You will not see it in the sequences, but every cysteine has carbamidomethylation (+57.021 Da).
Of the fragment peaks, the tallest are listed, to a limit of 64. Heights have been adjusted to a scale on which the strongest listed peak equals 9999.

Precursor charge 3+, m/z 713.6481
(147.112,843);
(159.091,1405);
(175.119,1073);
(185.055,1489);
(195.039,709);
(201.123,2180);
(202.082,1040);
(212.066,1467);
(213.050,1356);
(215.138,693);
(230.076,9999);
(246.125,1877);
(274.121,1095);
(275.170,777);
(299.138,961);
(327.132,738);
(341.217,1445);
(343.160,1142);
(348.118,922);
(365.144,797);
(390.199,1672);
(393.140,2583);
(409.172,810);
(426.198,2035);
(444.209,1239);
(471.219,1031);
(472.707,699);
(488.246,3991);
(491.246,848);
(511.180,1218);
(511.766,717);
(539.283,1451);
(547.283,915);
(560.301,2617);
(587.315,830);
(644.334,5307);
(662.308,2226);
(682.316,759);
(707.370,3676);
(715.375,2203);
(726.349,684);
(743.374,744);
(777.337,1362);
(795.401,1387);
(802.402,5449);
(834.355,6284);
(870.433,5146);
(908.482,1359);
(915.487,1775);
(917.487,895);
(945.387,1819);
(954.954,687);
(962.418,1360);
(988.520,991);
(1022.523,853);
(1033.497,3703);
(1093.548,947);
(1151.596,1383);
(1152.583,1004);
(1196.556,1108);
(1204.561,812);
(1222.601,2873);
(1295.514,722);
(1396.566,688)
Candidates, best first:
  DNLTLWTSDMQGDGNSEQK, 99%
Theoretical neutral mass: 2137.9222 Da
Precursor error: +0.1 ppm
Intensity explained: 43%
Bond coverage: 12 of 18
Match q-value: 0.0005
Neutral mass: 2137.922 Da
Fragment annotation: 147.112 -> y1 | 275.170 -> y2 | 491.246 -> y4 | 246.125 -> y4++ | 662.308 -> y6 | 777.337 -> y7 | 834.355 -> y8 | 962.418 -> y9 | 1295.514 -> y12 | 1396.566 -> y13 | 230.076 -> b2 | 343.160 -> b3 | 444.209 -> b4 | 743.374 -> b6 | 409.172 -> y8-NH3++ | 945.387 -> y9-NH3 | 472.707 -> y9-H2O++ | 212.066 -> b2-H2O | 213.050 -> b2-NH3 | 426.198 -> b4-H2O | 539.283 -> b5-H2O | 726.349 -> b6-NH3 | 202.082 -> a2 | 715.375 -> a6 | 488.246 -> internal-LWTS | 159.091 -> W immonium

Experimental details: Digestion was done with trypsin. Data were collected on Q Exactive Plus.